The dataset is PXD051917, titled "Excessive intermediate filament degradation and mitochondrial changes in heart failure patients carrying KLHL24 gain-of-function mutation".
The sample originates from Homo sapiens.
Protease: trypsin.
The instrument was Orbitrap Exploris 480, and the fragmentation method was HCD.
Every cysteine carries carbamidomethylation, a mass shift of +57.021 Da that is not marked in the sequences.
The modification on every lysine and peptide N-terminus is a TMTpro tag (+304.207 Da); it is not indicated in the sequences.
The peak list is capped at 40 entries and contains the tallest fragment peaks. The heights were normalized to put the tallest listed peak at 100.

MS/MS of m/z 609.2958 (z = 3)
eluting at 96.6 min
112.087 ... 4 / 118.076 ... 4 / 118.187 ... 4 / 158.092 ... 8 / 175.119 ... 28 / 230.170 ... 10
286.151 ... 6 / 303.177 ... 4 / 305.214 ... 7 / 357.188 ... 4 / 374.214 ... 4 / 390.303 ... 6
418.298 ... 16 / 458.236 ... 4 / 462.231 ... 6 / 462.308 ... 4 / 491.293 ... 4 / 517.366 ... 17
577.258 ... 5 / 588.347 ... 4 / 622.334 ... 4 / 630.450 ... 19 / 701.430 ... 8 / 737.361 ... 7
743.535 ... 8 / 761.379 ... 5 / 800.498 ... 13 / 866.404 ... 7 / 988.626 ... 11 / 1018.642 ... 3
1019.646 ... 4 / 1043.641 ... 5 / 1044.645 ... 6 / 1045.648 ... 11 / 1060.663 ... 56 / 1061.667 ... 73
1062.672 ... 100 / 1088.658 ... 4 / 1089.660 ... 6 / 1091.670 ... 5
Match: WMDEAQALDTADR [90%]
Chemical formula: C71[13C]7H121N19[15N]2O27S
Calculated monoisotopic mass: 1824.8637 Da
Bond coverage: 8 of 12
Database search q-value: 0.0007
Protein match: N-alpha-acetyltransferase 15, NatA auxiliary subunit (NAA15, Q9BXJ9)
Residues: 430-442
Taxon: Homo sapiens
Precursor neutral mass: 1824.866 Da
Assignments: 175.119 y1; 462.231 y4; 577.258 y5; 761.379 y7; 491.293 b1; 622.334 b2; 737.361 b3; 866.404 b4; 158.092 y1-17; 112.087 imm. R-17; 305.214 whole tag
Probable second peptide in the scan: LVIITAGAR, charge 2, m/z 609.40; its peaks: 303.177 y3; 374.214 y4; 517.366 b2; 588.347 y6; 630.450 b3; 701.430 y7; 743.535 b4; 800.498 y8